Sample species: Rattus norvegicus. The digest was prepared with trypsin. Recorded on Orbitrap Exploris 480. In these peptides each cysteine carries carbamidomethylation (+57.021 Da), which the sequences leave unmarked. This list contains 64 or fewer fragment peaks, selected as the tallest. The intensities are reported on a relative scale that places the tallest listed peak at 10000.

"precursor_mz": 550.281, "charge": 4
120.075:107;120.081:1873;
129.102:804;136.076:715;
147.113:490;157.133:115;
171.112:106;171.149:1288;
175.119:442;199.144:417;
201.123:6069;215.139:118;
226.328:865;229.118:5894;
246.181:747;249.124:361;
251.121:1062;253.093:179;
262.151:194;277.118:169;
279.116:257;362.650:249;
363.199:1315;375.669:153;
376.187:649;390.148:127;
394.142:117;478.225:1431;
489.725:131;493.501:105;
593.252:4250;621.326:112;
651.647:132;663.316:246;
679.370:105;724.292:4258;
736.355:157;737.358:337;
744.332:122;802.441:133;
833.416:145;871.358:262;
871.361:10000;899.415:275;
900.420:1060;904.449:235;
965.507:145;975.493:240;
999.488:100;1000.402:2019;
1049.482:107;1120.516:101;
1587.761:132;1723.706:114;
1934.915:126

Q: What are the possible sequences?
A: IDHSGFSPHAAIYSTRPDVK (0.99)

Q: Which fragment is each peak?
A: y1 at 147.11, y2 at 246.18, y7 at 802.44, y8 at 965.51, y12++ at 679.37, b2 at 229.12, b7 at 744.33, b9++ at 489.73, b10 at 1049.48, b11 at 1120.52, b18+++ at 651.65, y1-H2O at 129.10, b18-H2O at 1934.92, a2 at 201.12, imm F at 120.08, imm Y at 136.08
Likely also present: VEFMDDTSR, charge 2, m/z 550.24; its peaks: y1 at 175.12, y2 at 262.15, y3 at 363.20, b3 at 376.19, y4 at 478.23, y5 at 593.25, y6 at 724.29, y7 at 871.36, y8 at 1000.40